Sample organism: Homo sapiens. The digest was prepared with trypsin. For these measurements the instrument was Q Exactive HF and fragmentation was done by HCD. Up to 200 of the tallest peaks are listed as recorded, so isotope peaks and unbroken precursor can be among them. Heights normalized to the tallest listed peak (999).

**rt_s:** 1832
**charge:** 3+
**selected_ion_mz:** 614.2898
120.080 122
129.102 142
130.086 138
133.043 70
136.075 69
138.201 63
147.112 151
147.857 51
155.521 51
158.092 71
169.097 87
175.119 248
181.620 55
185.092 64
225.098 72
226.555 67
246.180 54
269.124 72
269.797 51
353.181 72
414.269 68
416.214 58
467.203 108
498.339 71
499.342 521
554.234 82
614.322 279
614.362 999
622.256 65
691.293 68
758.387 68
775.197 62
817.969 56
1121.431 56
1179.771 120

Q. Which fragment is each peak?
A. 147.112: y1 | 129.102: y1-H2O | 130.086: y1-NH3 | 120.080: immonium F | 467.203: b4 | 554.234: b5 | 225.098: b4-H2O^2 | 353.181: internal-PSPA | 133.043: immonium C(cam) | 414.269: y4 | 691.293: b6 | 758.387: y7 | 622.256: b11^2 | 246.180: y2

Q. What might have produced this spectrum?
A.
1) (-17.03)-QAFHSHPGTHC(+57.02)PSPAVK (prob. 99%)

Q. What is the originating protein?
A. GTPase Era, mitochondrial (ERAL1, O75616), residues 268 to 284.

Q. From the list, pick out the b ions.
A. b4, b5, b6 and b11.

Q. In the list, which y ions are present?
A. y1, y2, y4 and y7.